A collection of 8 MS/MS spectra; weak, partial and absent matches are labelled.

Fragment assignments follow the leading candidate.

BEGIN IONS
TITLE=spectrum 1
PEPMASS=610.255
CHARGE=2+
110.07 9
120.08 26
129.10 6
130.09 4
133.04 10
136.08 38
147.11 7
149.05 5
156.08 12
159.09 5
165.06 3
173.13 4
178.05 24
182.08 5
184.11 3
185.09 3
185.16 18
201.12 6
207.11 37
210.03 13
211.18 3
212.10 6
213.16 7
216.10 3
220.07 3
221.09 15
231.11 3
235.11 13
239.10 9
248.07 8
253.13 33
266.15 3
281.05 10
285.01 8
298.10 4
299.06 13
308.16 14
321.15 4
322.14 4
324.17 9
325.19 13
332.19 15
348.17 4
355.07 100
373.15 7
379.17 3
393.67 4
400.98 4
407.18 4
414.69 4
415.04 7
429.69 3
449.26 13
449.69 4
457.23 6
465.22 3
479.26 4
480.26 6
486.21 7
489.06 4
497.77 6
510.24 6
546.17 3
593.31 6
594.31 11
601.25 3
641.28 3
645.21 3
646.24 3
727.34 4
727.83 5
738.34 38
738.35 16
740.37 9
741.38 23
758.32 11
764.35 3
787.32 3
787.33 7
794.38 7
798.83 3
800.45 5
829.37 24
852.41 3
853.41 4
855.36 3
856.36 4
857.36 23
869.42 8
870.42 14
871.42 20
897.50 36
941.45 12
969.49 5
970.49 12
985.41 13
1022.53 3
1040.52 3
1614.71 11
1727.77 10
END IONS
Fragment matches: 156.08 y1+; 253.13 y2+; 324.17 y3+; 510.24 y4+; 641.28 y5+; 738.34 y6+; 449.69 y7++; 985.41 y8+; 235.11 b2+; 322.14 b3+; 207.11 a2+; 601.25 parent-H2O++; 486.21 int. PMWA; 110.07 imm(H); 133.04 imm(C(cam)); 136.08 imm(Y); 159.09 imm(W)
Proposed sequence: AYSC(+57.02)PMWAPH
Est. probability: 0.99
Modifications: carbamidomethylation on C4 | Elemental formula: C55H74N14O14S2 | Monoisotopic mass: 1218.4950 Da | Explained intensity: 24% | Protein match: OTU domain-containing protein 4 (OTUD4, Q01804) | Measured neutral mass: 1218.495 Da

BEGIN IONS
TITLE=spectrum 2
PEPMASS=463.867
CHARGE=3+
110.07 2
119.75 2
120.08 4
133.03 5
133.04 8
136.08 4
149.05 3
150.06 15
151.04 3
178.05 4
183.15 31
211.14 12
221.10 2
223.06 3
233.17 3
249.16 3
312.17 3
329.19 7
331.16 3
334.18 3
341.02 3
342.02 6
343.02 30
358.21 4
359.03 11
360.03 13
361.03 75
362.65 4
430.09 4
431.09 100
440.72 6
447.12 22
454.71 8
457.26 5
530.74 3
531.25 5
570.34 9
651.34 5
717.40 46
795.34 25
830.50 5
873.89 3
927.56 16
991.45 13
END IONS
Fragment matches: 150.06 y1+; 221.10 y2+; 362.65 b6++; 795.34 b7+; 454.71 b8++; 991.45 b9-H2O+; 110.07 imm(H); 120.08 imm(F); 133.04 imm(C(cam))
Proposed sequence: NHMHFGAITC(+57.02)AM
Est. probability: 0.85
Modifications: carbamidomethylation on C10 | Elemental formula: C58H88N18O16S3 | Monoisotopic mass: 1388.5788 Da | Explained intensity: 15% | Protein match: FACT complex subunit SPT16 (SUPT16H, Q9Y5B9) | Measured neutral mass: 1388.579 Da

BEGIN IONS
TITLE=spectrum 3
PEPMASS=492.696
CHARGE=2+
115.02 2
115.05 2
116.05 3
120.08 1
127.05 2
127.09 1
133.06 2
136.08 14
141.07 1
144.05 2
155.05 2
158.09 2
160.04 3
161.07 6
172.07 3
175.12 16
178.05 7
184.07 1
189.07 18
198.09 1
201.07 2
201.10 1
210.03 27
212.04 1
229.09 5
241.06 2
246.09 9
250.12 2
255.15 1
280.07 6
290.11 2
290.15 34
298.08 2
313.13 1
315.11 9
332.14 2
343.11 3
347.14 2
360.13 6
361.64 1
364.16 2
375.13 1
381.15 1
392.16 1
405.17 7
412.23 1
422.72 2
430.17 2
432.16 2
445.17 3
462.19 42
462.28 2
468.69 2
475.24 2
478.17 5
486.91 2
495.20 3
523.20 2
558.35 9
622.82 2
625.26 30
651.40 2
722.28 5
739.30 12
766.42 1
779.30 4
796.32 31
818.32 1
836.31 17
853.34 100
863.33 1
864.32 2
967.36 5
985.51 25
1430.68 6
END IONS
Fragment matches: 175.12 y1+; 290.15 y2+; 405.17 y3+; 462.19 y4+; 625.26 y5+; 313.13 y5++; 739.30 y6+; 796.32 y7+; 853.34 y8+; 189.07 b2+; 246.09 b3+; 360.13 b4+; 523.20 b5+; 158.09 y1-NH3+; 445.17 y4-NH3+; 722.28 y6-NH3+; 361.64 y6-NH3++; 779.30 y7-NH3+; 836.31 y8-NH3+; 343.11 b4-NH3+; 161.07 a2+; 332.14 a4+; 495.20 a5+; 115.05 int. GG; 172.07 int. GN; 229.09 int. GGN; 392.16 int. GGNY; 136.08 imm(Y)
Proposed sequence: MGGNYGDDR
Est. probability: 0.99
Modifications: none | Elemental formula: C38H57N13O16S | Monoisotopic mass: 983.3767 Da | Explained intensity: 70% | Protein match: RNA-binding protein FUS (FUS, P35637) | Measured neutral mass: 983.377 Da

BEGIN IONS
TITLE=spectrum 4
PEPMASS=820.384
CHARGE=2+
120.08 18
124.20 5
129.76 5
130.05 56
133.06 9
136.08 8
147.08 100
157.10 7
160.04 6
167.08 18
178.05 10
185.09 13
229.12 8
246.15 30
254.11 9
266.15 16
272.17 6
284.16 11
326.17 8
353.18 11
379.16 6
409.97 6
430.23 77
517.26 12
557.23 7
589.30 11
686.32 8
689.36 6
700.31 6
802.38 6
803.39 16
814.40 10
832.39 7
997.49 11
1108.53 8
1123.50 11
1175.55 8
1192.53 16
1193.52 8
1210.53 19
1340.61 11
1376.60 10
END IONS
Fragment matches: 147.08 y1+; 246.15 y2+; 430.23 y4+; 517.26 y5+; 379.16 b4+; 589.30 b6+; 832.39 b8+; 1123.50 b11+; 1210.53 b12+; 130.05 y1-NH3+; 229.12 y2-NH3+; 686.32 b7-H2O+; 1192.53 b12-H2O+; 1193.52 b12-NH3+; 1376.60 b14-H2O+; 157.10 int. SP-CO; 167.08 int. SP-H2O; 185.09 int. SP; 266.15 int. PSV-H2O; 284.16 int. PSV; 326.17 int. PLD; 120.08 imm(F)
Proposed sequence: FGSSPLDQSGFSPSVQ
Est. probability: 0.90
Modifications: none | Elemental formula: C72H106N18O26 | Monoisotopic mass: 1638.7526 Da | Explained intensity: 74% | Protein match: RNA-binding protein 7 (RBM7, Q9Y580) | Measured neutral mass: 1638.753 Da

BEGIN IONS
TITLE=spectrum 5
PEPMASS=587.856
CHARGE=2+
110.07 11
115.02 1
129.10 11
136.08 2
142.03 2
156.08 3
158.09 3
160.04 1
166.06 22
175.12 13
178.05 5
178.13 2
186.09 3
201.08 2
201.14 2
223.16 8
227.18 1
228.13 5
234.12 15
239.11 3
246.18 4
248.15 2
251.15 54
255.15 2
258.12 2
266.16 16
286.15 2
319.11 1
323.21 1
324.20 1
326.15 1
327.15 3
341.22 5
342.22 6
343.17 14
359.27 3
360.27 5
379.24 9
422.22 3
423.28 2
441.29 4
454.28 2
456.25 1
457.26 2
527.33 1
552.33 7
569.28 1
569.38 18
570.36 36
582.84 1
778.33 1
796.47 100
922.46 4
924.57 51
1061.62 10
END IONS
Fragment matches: 175.12 y1+; 796.47 y7+; 924.57 y8+; 1061.62 y9+; 251.15 b2+; 379.24 b3+; 158.09 y1-NH3+; 255.15 y2-NH3+; 223.16 a2+; 266.16 int. HK; 110.07 imm(H)
Proposed sequence: IHKPVSLQPR
Est. probability: 0.60
Measured neutral mass: 1173.697 Da

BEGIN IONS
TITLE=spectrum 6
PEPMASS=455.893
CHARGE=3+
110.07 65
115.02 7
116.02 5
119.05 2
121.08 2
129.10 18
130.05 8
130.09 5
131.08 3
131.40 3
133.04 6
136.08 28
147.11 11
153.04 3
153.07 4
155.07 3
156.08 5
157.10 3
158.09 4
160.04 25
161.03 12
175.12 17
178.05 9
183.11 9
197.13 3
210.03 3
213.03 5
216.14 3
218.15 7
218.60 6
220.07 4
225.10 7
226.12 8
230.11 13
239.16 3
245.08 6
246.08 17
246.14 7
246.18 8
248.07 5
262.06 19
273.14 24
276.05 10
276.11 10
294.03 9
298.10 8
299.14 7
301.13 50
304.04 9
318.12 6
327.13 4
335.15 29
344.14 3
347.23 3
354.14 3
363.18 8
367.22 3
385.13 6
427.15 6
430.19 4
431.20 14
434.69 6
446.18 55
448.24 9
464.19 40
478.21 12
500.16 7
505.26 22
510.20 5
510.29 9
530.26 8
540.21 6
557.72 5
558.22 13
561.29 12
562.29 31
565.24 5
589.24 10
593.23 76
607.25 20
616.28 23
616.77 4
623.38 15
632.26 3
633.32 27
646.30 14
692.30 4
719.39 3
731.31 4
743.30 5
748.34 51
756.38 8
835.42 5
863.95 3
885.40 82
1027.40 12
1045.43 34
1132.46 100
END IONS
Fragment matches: 147.11 y1+; 246.18 y2+; 347.23 y3+; 510.29 y4+; 623.38 y5+; 225.10 b2+; 427.15 b4+; 743.30 b7+; 129.10 y1-H2O+; 130.09 y1-NH3+; 367.22 y6-H2O++; 562.29 y10-H2O++; 510.20 b5-H2O+; 110.07 imm(H); 136.08 imm(Y)
Proposed sequence: SHDSTSQLYTVK
Est. probability: 0.90
Modifications: none | Elemental formula: C58H92N16O22 | Monoisotopic mass: 1364.6572 Da | Explained intensity: 16% | Protein match: Delta(14)-sterol reductase LBR (LBR, Q14739) | Measured neutral mass: 1364.657 Da

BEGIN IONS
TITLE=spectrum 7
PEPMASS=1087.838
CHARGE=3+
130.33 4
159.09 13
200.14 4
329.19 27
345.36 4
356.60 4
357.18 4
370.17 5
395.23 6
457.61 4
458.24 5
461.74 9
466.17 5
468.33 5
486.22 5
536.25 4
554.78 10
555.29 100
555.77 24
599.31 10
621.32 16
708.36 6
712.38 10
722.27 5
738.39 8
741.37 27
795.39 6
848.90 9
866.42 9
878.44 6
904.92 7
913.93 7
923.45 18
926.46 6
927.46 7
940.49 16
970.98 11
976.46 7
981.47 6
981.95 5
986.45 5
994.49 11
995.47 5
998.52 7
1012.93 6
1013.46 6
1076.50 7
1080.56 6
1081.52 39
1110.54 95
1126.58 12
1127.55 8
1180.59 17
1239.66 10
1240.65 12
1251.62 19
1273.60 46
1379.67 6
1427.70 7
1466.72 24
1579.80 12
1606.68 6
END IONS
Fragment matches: 329.19 y3+; 458.24 y4+; 555.29 y5+; 741.37 y6+; 926.46 y9+; 1013.46 y10+; 1110.54 y11+; 555.77 y11++; 1273.60 y12+; 738.39 b8+; 940.49 b10+; 1126.58 b11+; 1239.66 b12+; 1076.50 b22++; 795.39 y7-NH3+; 995.47 y10-H2O+; 923.45 b10-NH3+; 461.74 b10-H2O++; 554.78 b11-H2O++; 904.92 b20-NH3++; 986.45 b21-NH3++; 357.18 int. LGEG; 370.17 int. PSGGA; 159.09 imm(W); 927.46 y9+ isotope
Proposed sequence: VR(+14.02)GGGPAETTWLGEGGGGDGYYPSGGAWPEPGR
Est. probability: 0.35
Measured neutral mass: 3260.492 Da

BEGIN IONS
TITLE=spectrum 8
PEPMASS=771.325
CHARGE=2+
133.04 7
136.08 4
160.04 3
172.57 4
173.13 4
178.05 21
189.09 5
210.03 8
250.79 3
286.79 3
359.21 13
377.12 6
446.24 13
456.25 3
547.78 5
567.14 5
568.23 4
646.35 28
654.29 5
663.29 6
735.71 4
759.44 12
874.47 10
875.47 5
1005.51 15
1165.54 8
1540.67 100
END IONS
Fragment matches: 359.21 y3+; 446.24 y4+; 646.35 y6+; 759.44 y7+; 874.47 y8+; 1005.51 y9+; 1165.54 y10+; 663.29 y11++; 377.12 b3+; 654.29 y11-H2O++; 189.09 a2+; 567.14 int. C(+57.02)C(+57.02)MD; 133.04 imm(C(cam))
Proposed sequence: SEC(+57.02)C(+57.02)MDISLSPSR
Est. probability: 0.99
Modifications: carbamidomethylation on C3 and carbamidomethylation on C4 | Elemental formula: C59H100N18O24S3 | Monoisotopic mass: 1540.6320 Da | Explained intensity: 44% | Protein match: Insulin receptor substrate 4 (IRS4, O14654) | Measured neutral mass: 1540.635 Da

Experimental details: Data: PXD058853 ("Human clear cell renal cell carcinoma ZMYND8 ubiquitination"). Sampled organism(s): Homo sapiens. The study asks how the ubiquitin ligase adaptor SPOP modifies ZMYND8 in clear cell renal cell carcinoma and drives mTOR inhibitor resistance. For this dataset, tagged ZMYND8 was co-expressed with ubiquitin and SPOP in 293T cells and immunopurified (anti-HA or anti-Flag) to map ubiquitination sites. Proteolysis was carried out with trypsin. The instrument in this experiment was LTQ Orbitrap Elite. These are deconvoluted peaks, so an ion of higher charge, the precursor included, can appear at its 1+ m/z.